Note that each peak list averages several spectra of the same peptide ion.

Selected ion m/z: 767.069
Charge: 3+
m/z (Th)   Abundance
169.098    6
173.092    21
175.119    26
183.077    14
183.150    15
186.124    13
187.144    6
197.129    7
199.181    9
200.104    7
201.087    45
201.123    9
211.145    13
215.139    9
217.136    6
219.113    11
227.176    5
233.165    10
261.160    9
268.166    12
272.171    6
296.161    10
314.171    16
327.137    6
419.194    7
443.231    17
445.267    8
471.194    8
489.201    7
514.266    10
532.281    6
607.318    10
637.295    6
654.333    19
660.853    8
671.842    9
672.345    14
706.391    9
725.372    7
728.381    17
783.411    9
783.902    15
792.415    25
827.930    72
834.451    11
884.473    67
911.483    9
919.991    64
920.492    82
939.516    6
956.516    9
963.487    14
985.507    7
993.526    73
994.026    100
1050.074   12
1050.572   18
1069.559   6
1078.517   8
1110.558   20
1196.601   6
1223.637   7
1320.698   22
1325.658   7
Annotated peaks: y9+ = 956.516; y11++ = 607.318; y12++ = 671.842; y13++ = 728.381; y14++ = 792.415; y15++ = 827.930; y16++ = 884.473; y17++ = 919.991; y18++ = 993.526; y19++ = 1050.074; b2+ = 201.087; b3+ = 314.171; b5+ = 532.281; y14-H2O++ = 783.411; y14-NH3++ = 783.902; y17-NH3++ = 911.483; b2-H2O+ = 183.077; b3-H2O+ = 296.161; b4-H2O+ = 443.231; b5-H2O+ = 514.266; b10-NH3+ = 1069.559; a2+ = 173.092; int. AP = 169.098; int. LI-CO = 199.181; int. AQ = 200.104; int. FA = 219.113; int. LI = 227.176; int. IF-CO = 233.165; int. IF = 261.160; y12++ isotope = 672.345; y17++ isotope = 920.492; y18++ isotope = 994.026; y19++ isotope = 1050.572
Sequence: EAIFALAQIEQELIAPENRSG [almost certain, 99%]
Elemental formula: C101H163N27O34; Cleavages seen: 10 of 20; Protein: D-tagatose-1,6-bisphosphate aldolase subunit GatZ (gatZ, P0C8J8); Residues: 290-310; Protein's organism: Escherichia coli; Residues the ladder does not order: E1-A2, Q11-E12, L13-G21

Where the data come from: The sample derives from Escherichia coli. Fragment ions were generated by HCD.